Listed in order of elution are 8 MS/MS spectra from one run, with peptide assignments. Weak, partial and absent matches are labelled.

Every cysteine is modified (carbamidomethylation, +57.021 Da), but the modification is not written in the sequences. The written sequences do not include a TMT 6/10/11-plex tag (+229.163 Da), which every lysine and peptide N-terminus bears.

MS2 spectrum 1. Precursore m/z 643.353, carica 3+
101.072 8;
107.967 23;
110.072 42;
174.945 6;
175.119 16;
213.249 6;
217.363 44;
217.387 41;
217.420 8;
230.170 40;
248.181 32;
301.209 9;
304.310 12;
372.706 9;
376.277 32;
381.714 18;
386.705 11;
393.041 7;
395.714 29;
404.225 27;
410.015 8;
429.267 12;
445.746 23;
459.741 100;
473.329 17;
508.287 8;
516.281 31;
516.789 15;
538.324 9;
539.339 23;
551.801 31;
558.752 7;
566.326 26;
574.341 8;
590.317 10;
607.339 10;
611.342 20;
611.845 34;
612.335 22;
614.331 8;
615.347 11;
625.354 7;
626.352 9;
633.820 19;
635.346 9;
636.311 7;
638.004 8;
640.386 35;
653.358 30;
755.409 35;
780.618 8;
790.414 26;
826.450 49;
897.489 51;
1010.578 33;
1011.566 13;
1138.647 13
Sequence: AQHSHQLAADTYK
Conf.: 75%
Neutral mass: 1927.037 Da
Matched peaks:
101.07 → immonium Q
110.07 → immonium H
230.17 → intact tag
301.21 → b1
376.28 → y1
386.71 → b5-18(2+)
395.71 → b5(2+)
429.27 → b2
459.74 → b6(2+)
516.28 → b7(2+)
538.32 → a3
539.34 → y2
551.80 → b8(2+)
566.33 → b3
635.35 → b4-18
640.39 → y3
653.36 → b4
755.41 → y4
790.41 → b5
826.45 → y5
897.49 → y6
1010.58 → y7

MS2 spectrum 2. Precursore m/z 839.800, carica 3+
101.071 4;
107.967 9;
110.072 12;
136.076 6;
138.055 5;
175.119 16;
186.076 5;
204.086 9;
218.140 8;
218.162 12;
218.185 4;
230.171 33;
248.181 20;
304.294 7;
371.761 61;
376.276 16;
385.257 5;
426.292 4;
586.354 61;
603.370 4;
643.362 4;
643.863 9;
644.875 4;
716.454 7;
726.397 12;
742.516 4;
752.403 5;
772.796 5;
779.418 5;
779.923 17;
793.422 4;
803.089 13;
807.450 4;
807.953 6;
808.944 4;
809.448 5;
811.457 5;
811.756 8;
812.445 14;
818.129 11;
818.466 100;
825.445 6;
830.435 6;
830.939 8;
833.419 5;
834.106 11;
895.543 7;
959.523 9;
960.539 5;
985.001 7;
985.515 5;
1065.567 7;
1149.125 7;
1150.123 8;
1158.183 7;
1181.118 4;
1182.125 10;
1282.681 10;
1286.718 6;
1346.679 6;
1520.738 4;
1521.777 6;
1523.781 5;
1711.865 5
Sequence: M(+15.99)ILIQDGSQN(+0.98)TNVDKPLR
Conf.: 65%
Neutral mass: 2516.378 Da
Matched peaks:
101.07 → immonium Q
175.12 → y1
230.17 → intact tag
371.76 → y4(2+)
385.26 → y3
426.29 → b2-64
586.35 → y8(2+)
603.37 → b3
643.86 → y9(2+)
716.45 → b4
742.52 → y4
779.92 → y12(2+)
818.47 → prec-64(3+)
895.54 → b6-64
1282.68 → b10-64
1286.72 → y9
1346.68 → b10
1711.87 → b14-64

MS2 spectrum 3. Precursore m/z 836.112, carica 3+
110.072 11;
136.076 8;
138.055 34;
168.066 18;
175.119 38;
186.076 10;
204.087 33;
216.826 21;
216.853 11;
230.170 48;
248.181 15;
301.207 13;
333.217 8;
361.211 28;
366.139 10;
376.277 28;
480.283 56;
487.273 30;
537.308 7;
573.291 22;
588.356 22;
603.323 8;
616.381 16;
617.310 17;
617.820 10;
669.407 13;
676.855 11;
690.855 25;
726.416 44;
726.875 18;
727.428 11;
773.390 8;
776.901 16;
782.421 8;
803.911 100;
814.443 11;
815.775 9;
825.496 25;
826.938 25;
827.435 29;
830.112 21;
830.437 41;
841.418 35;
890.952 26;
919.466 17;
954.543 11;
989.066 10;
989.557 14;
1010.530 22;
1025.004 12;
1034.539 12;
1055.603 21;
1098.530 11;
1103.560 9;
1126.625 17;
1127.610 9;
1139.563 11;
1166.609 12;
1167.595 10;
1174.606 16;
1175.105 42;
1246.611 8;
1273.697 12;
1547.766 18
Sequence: AADKDNCFATERPNLVAR
Conf.: 75%
Neutral mass: 2505.314 Da
Matched peaks:
175.12 → y1
230.17 → intact tag
301.21 → b1
480.28 → b5(2+)
487.27 → b3
537.31 → b6(2+)
617.31 → b7(2+)
669.41 → y6
690.86 → b8(2+)
776.90 → b10(2+)
825.50 → y7
830.11 → prec-18(3+)
830.44 → prec-17(3+)
841.42 → b11(2+)
919.47 → b12(2+)
954.54 → y8
1010.53 → y15(2+)
1025.00 → b14(2+)
1055.60 → y9
1103.56 → y17(2+)
1126.63 → y10
1166.61 → b17(2+)
1273.70 → y11
1547.77 → y13

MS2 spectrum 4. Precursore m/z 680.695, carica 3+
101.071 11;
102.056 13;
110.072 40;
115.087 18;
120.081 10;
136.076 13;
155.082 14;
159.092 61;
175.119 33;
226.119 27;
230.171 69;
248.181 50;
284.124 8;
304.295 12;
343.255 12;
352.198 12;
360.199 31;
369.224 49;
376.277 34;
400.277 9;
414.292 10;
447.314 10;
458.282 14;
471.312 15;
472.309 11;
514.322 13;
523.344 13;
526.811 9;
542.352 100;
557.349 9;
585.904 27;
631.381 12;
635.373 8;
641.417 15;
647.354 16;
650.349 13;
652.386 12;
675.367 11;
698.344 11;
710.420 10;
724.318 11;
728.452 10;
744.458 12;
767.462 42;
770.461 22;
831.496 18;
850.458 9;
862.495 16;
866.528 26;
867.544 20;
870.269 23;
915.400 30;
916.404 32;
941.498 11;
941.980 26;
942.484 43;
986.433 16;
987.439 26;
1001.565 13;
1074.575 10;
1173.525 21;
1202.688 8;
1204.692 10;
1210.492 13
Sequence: VAAAPQVWAGCAEEPPR selected as M+2
Conf.: 90%
Modifications: only the fixed ones; Monoisotopic mass: 2037.0305 Da; Share of listed intensity explained: 42%; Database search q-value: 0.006; Protein: Drebrin (Dbn1, Q07266); Neutral mass: 2039.063 Da (M+2 peak)
Matched peaks:
101.07 → immonium Q
102.06 → immonium E
159.09 → immonium W
175.12 → y1
230.17 → intact tag
352.20 → y3-17
369.22 → y3
400.28 → b2
471.31 → b3
542.35 → b4
698.34 → y6
767.46 → b6
866.53 → b7
915.40 → y8
916.40 → y8 isotope
986.43 → y9
987.44 → y9 isotope

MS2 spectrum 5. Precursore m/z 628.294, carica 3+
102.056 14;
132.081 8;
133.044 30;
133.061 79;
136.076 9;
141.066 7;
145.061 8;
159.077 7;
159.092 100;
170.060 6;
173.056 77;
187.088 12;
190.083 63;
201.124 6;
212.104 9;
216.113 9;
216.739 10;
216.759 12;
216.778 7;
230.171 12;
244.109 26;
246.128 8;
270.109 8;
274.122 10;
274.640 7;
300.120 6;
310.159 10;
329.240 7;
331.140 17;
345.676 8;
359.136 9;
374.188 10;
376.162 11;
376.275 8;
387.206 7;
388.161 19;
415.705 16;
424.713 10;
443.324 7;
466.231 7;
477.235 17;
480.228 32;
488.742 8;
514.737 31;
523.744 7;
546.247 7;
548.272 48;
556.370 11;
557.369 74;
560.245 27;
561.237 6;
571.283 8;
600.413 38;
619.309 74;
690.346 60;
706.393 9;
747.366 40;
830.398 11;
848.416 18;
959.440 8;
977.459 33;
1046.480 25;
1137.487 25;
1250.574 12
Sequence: SCAAAGTECLISGWGN
Conf.: 99%
Modifications: only the fixed ones; Monoisotopic mass: 1881.8552 Da; Share of listed intensity explained: 65%; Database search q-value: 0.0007; Protein: Trypsin (P00761); Neutral mass: 1881.860 Da
Matched peaks:
102.06 → immonium E
133.04 → immonium C(cam)
133.06 → y1
141.07 → internal GT-18
145.06 → internal SG
159.08 → internal GT
159.09 → immonium W
173.06 → y2-17
190.08 → y2
201.12 → internal IS
216.11 → internal GW-28
230.17 → intact tag
244.11 → internal GW
246.13 → internal CL-28
274.12 → internal CL
331.14 → internal SGW
359.14 → y3-17
376.16 → y3
387.21 → internal CLI
388.16 → internal SGWG
477.24 → b2
548.27 → b3
619.31 → b4
690.35 → b5
747.37 → b6
830.40 → b7-18
848.42 → b7
959.44 → b8-18
977.46 → b8
1137.49 → b9
1250.57 → b10

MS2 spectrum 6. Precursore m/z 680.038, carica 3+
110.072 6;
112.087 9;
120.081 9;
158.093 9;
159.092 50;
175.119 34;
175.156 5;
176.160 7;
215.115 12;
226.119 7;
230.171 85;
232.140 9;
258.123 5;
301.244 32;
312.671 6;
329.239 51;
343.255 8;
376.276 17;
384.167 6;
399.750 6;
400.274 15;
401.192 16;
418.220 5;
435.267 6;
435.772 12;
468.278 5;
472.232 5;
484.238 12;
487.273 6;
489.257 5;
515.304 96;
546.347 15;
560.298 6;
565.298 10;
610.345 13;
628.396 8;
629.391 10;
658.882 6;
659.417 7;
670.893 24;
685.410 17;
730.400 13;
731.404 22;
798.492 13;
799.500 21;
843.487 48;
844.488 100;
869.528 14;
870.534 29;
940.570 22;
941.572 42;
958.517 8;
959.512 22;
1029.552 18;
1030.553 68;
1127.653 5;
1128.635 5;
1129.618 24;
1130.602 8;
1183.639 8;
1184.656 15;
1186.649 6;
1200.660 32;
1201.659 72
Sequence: unidentified
Neutral mass: 2037.092 Da

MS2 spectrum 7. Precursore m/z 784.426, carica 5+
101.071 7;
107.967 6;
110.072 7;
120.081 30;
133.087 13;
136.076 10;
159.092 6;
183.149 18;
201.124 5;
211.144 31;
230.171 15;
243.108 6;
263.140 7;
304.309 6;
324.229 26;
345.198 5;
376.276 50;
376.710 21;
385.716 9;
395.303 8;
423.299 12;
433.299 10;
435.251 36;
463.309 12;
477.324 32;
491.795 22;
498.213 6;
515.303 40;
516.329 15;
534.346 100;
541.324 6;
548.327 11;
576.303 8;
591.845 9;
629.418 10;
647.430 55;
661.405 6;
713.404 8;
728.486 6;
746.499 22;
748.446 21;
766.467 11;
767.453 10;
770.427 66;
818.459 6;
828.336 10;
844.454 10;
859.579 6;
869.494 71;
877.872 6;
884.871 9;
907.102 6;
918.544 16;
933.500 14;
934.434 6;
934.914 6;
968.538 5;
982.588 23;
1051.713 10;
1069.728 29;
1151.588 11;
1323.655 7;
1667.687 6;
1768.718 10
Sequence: DAVPTGVLVTN(+0.98)GDYDREQFADNQIPLLVIGTK
Conf.: 65%
Competing matches: DAVPTGVLVTNGDYDREQFADN(+0.98)QIPLLVIGTK [15%]
Neutral mass: 3917.094 Da
Matched peaks for the first candidate:
101.07 → immonium Q
120.08 → immonium F
136.08 → immonium Y
183.15 → internal IP-28
201.12 → internal VT
211.14 → internal IP
230.17 → intact tag
243.11 → internal NQ
324.23 → internal IPL
345.20 → b1
376.28 → y1
423.30 → internal PLLV
477.32 → y2
515.30 → b3
534.35 → y3
629.42 → y4-18
647.43 → y4
713.40 → b5
728.49 → y5-18
746.50 → y5
770.43 → b6
859.58 → y6
869.49 → b7
1051.71 → y8-18
1069.73 → y8

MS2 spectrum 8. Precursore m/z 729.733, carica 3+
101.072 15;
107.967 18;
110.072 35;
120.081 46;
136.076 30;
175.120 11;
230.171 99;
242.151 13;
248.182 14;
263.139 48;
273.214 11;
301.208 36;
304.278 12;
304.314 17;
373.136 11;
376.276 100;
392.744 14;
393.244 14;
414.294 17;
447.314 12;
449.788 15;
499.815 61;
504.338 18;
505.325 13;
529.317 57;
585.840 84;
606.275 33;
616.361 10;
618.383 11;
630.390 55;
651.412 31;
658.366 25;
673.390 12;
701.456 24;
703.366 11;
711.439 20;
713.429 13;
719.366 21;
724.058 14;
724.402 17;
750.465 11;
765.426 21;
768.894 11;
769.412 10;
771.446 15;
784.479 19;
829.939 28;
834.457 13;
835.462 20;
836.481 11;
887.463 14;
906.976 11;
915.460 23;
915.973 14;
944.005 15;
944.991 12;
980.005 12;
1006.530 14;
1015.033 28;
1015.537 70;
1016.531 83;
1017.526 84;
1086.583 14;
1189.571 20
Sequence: no confident match
Neutral mass: 2186.177 Da

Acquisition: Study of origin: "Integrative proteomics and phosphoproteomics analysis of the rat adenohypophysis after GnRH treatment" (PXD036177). Species of origin: Rattus norvegicus. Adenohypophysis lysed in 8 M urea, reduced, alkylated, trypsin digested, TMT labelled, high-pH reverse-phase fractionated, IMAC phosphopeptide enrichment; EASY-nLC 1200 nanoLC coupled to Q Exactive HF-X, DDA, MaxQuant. Recorded for this sample: material: adenohypophysis; multiplexed conditions: negative control and GnRH (gonadorelin) treated. enzyme=trypsin. The experiment used HCD for fragmentation.